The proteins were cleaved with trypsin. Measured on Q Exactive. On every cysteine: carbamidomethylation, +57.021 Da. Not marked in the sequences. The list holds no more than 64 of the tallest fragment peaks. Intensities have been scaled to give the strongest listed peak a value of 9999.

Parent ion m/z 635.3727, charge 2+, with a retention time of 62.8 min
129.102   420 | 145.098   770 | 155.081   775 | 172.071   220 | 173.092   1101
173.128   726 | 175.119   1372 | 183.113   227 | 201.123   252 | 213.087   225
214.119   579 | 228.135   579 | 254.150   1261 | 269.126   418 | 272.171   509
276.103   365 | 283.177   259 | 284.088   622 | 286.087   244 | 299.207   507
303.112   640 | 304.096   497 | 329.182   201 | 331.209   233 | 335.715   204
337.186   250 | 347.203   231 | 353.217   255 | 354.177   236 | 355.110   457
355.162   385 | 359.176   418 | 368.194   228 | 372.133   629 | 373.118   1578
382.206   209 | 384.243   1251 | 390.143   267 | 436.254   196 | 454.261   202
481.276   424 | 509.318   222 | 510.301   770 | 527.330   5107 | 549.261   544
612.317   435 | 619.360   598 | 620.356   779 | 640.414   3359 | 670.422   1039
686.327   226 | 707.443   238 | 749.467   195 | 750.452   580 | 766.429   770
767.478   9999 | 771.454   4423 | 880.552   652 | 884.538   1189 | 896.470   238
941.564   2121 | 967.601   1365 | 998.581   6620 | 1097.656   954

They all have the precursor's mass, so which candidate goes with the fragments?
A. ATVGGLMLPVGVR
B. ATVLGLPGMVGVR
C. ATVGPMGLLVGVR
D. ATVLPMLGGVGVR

The answer is ATVGGLMLPVGVR, option A. Matched b and y ions by option: 11 for A, 6 for B, 8 for C and 6 for D.

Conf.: firm
What each peak is: y10 998.581 | y5 527.330 | y7 771.454 | y6 640.414 | y9 941.564 | y1 175.119 | b3-H2O 254.150 | y8 884.538 | b2 173.092 | y11 1097.656 | b2-H2O 155.081 | a2 145.098 | y5-NH3 510.301 | int. TV-CO 173.128 | int. VGG 214.119 | int. GGL 228.135 | b7-H2O 612.317 | b6-H2O 481.276 | int. GGLM 359.176 | int. PVGV 353.217 | int. TV 201.123 | y3 331.209 | b5-H2O 368.194 | int. TV-H2O 183.113 | b4 329.182